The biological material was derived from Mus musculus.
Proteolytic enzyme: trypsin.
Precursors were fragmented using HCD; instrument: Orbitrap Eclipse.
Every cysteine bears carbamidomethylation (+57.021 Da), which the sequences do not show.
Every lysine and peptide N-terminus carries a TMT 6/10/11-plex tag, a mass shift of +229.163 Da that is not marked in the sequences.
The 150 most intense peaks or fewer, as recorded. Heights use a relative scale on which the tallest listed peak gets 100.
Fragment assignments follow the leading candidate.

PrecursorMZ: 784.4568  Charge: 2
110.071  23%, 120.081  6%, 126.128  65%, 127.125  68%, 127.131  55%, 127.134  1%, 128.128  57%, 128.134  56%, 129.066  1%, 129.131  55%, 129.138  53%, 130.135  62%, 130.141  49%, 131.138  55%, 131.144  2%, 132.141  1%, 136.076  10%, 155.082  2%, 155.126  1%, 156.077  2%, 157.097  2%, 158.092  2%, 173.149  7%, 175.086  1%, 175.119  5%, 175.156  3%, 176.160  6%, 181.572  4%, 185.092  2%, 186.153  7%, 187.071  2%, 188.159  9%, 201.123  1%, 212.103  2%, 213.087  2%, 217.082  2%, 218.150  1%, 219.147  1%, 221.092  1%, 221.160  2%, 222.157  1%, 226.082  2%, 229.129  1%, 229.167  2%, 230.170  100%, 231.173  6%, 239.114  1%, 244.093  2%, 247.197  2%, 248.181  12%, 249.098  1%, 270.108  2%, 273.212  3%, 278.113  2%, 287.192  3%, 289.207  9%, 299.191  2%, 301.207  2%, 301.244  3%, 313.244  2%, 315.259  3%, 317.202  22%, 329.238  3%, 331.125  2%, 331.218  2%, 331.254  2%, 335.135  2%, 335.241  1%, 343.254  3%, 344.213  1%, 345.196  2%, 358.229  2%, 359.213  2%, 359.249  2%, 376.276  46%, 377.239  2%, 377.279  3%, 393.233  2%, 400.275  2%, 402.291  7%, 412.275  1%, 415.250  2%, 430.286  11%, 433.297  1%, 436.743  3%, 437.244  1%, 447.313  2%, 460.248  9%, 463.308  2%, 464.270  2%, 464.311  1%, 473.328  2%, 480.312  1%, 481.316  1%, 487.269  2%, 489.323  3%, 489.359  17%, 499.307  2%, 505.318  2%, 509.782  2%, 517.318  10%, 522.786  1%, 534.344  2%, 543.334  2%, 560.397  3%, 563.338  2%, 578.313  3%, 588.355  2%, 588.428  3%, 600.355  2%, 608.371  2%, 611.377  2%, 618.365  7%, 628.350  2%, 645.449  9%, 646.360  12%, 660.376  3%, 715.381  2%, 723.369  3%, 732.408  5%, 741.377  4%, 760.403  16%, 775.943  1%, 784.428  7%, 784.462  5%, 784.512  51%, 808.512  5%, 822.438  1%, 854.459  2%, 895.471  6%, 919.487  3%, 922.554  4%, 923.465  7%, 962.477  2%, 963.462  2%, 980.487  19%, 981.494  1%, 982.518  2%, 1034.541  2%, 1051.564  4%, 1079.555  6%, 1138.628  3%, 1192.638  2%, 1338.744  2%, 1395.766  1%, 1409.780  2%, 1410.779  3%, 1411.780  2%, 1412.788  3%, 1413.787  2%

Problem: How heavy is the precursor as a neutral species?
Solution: 1566.899 Da, i.e. (m/z − 1.00728) × 2.

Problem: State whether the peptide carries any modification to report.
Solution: Yes, it is modified: deamidation on Q4.

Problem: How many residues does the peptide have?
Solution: 10 residues in total.

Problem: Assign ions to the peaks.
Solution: 126.128 reporter ion | 127.125 reporter ion | 127.131 reporter ion | 127.134 reporter ion | 128.128 reporter ion | 128.134 reporter ion | 129.131 reporter ion | 129.138 reporter ion | 130.135 reporter ion | 130.141 reporter ion | 131.138 reporter ion | 131.144 reporter ion | 132.141 reporter ion isotope | 136.076 Imm-Y | 157.097 int(GV) | 201.123 int(LS) | 217.082 int(SQ[Deamidated]) | 221.092 int(YG) | 230.170 intact tag | 231.173 intact tag isotope | 244.093 int(Q[Deamidated]N) | 278.113 int(NY) | 289.207 a1 | 317.202 b1 | 331.125 int(SQ[Deamidated]N) | 335.135 int(NYG) | 359.249 y1-NH3 | 376.276 y1 | 377.279 y1 isotope | 402.291 a2 | 412.275 b2-H2O | 430.286 b2 | 489.323 a3 | 489.359 y2 | 499.307 b3-H2O | 517.318 b3 | 588.428 y3 | 618.365 a4 | 628.350 b4-H2O | 645.449 y4 | 646.360 b4 | 732.408 a5 | 760.403 b5 | 775.943 precursor-NH3++ | 784.462 precursor++ | 808.512 y5 | 895.471 a6 | 922.554 y6 | 923.465 b6 | 962.477 b7-H2O | 963.462 b7-NH3 | 980.487 b7 | 981.494 b7 isotope | 1051.564 a8 | 1079.555 b8 | 1138.628 y8 | 1192.638 b9

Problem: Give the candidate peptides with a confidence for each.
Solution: SLSQ[Deamidated]NYGVLK
Assignment confidence: 0.99

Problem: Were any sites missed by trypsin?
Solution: There are none.

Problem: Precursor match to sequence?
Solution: Calculated m/z: 784.4584; error: -2.1 ppm.